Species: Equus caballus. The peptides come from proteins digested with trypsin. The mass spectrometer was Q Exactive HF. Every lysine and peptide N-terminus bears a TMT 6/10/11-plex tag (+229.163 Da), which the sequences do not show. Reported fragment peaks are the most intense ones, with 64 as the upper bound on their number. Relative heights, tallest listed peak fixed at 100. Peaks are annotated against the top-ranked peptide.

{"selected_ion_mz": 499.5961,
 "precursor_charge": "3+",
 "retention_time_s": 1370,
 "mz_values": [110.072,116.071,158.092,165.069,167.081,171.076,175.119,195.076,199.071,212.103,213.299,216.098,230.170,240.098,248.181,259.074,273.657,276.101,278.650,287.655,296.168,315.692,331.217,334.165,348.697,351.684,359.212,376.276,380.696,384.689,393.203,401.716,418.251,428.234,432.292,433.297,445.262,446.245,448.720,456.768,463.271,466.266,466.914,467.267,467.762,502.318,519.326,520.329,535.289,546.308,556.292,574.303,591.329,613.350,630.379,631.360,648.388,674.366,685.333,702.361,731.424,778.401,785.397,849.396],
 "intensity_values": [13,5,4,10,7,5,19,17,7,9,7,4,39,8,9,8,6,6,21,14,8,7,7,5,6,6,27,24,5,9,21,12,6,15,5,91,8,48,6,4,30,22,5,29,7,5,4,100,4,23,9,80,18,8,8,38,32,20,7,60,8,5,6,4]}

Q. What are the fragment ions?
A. 376.276: y1 +K | 433.297: y2 +G | 520.329: y3 +S | 648.388: y4 +Q | 359.212: b1 +E | 446.245: b2 +S | 574.303: b3 +Q | 702.361: b4 +Q | 849.396: b5 +M[Oxidation] | 502.318: y3-H2O | 630.379: y4-H2O | 631.360: y4-NH3 | 315.692: y4-H2O++ | 731.424: y5-CH4SO | 778.401: y5-NH3 | 428.234: b2-H2O | 556.292: b3-H2O | 685.333: b4-NH3 | 785.397: b5-CH4SO | 331.217: a1 | 418.251: a2 | 546.308: a3 | 674.366: a4 | 216.098: int SQ | 276.101: int QM[Oxidation] | 230.170: cleaved tag

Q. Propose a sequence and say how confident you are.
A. ESQQM[Oxidation]QSGK (prob. 99%)

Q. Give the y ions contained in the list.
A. y1, y2, y3 and y4.